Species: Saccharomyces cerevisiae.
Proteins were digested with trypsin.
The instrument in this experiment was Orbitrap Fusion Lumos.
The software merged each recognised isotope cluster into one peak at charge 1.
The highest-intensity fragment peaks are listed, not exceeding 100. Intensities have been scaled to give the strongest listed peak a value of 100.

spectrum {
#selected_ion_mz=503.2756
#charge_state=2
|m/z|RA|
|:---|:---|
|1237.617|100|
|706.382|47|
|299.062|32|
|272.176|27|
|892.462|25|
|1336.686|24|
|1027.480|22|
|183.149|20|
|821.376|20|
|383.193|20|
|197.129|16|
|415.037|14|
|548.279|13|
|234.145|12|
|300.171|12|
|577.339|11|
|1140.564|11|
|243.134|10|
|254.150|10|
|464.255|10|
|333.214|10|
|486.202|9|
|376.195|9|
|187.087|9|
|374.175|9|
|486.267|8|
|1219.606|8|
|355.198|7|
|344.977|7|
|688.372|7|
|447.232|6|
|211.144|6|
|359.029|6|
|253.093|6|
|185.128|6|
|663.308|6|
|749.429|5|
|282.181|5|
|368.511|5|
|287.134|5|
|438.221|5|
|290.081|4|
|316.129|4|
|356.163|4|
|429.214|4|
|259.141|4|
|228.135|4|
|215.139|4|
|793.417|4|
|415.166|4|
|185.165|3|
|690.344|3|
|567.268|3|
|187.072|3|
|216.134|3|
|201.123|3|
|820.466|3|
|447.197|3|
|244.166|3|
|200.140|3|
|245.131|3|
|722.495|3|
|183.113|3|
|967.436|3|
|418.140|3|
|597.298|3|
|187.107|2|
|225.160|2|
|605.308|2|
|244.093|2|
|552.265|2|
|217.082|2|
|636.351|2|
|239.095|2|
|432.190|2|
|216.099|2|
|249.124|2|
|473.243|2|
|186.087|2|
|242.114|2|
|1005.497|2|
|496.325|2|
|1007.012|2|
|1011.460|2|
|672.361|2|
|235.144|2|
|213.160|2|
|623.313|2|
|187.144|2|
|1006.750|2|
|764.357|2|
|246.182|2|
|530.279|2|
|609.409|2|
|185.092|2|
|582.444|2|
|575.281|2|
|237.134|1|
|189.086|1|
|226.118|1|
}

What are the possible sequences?
LWEIMVSK
Match probability: 99%

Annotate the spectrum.
- y2, 234.145
- y3, 333.214
- y4, 464.255
- y5, 577.339
- y6, 706.382
- y7, 892.462
- b2, 300.171
- b3, 429.214
- y2-H2O, 216.134
- y4-NH3, 447.232
- y6-H2O, 688.372
- y7-NH3++, 438.221
- a2, 272.176
- internal-EIM-H2O, 356.163
- internal-EIM, 374.175
- internal-EIMV, 473.243
- y2 isotope, 235.144

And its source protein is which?
Pre-rRNA-processing protein RIX1 (RIX1, P38883), residues 384 to 391.